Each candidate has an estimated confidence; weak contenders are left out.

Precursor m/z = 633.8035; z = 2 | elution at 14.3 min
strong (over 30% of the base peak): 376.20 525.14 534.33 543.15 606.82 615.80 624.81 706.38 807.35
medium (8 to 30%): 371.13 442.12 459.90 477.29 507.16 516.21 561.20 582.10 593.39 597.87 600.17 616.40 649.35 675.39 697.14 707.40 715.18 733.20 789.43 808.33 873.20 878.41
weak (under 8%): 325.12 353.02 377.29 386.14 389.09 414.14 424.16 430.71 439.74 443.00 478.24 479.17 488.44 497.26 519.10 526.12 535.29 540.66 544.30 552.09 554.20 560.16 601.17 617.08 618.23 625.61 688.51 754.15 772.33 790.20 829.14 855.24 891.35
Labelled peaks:
376.20	y1 +K(+229.16)
477.29	y2 +T
534.33	y3 +G
649.35	y4 +D
706.38	y5 +G
807.35	y6 +T
878.41	y7 +A
389.09	b4
561.20	b6 +AT
733.20	b8 +GD
891.35	b10 +GT
516.21	y3-H2O
371.13	b4-H2O
442.12	b5-H2O
543.15	b6-H2O
600.17	b7-H2O
715.18	b8-H2O
873.20	b10-H2O
624.81	precursor-H2O^2
377.29	y1 iso1
443.00	b5-H2O iso1
478.24	y2 iso1
535.29	y3 iso1
544.30	b6-H2O iso1
601.17	b7-H2O iso1
707.40	y5 iso1
808.33	y6 iso1
Peptide candidates:
- EGSDATGDGTK(+229.16) - confident, 99%
Modified residues: a TMT 6/10/11-plex tag on K11
Monoisotopic mass: 1265.5938 Da
Intensity explained: 63%
Bonds covered: 7 of 10
Protein: Asparagine--tRNA ligase, cytoplasmic (NARS1, O43776)
Protein positions: 12-22
Measured neutral mass: 1265.592 Da
Order taken from the database: E1-D4

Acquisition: The sample originates from Homo sapiens. Sample conditions: strain: SH-SY5Y; material: cell lysate; extract: streptavidin enrichment of probe-labelled proteins. Protease used: trypsin. Spectra were acquired by CID fragmentation; the instrument was Orbitrap Fusion Lumos. Fragment masses are of low resolution, good to about 0.5 m/z.